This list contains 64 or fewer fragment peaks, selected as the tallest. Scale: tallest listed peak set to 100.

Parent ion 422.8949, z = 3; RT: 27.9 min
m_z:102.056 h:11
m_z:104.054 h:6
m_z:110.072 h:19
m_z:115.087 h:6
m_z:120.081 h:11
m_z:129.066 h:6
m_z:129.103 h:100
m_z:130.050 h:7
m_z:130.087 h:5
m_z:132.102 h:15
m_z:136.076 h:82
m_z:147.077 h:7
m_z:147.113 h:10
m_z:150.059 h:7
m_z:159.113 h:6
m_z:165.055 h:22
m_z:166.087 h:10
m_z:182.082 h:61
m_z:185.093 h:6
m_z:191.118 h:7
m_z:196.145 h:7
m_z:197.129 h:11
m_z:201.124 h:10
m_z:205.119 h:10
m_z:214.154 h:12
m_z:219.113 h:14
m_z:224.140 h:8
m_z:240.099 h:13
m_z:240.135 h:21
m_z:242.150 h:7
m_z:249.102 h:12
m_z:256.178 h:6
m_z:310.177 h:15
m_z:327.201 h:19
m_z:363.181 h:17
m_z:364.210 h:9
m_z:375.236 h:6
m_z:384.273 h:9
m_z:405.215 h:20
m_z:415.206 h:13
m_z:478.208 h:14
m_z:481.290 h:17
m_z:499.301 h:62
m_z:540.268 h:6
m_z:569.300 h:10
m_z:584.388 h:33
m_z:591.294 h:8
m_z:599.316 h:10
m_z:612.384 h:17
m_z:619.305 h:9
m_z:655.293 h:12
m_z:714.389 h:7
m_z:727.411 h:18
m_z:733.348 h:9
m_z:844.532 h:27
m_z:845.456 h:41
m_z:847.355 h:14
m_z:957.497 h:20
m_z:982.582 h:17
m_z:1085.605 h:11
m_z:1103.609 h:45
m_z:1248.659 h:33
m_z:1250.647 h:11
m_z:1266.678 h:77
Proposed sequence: RVKDLDTEKY, 99%
Modifications: none
Formula: C55H91N15O19
Calculated monoisotopic mass: 1265.6616 Da
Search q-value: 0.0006
Source protein: Plexin-D1 (PLXND1, Q9Y4D7)
Residues: 1664-1673
Organism: Homo sapiens
Observed mass: 1265.663 Da
Residues whose order the peaks leave open: R1-V2, T7-E8
Matched peaks: imm Y at 136.076, prec+ at 1266.678, b4+ at 499.301, y1+ at 182.082, a5+ at 584.388, b8+ at 957.497, b6+ at 727.411, b4-H2O+ at 481.290, b5+ at 612.384, y2+ at 310.177, y5+ at 655.293, imm E at 102.056, b9+ at 1085.605, b6++ at 364.210, b3+ at 384.273, y2-NH3++ at 147.077, y4+ at 540.268, b2+ at 256.178

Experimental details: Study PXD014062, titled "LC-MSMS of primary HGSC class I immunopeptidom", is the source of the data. The material is from Homo sapiens. Conditions of this sample: material: ovarian tumor tissue; clinical group: high-grade serous ovarian carcinoma; extract: MHC class I immunoprecipitated peptides (W6/32). Prep note: protease digestion skipped. Data acquired on Q Exactive HF.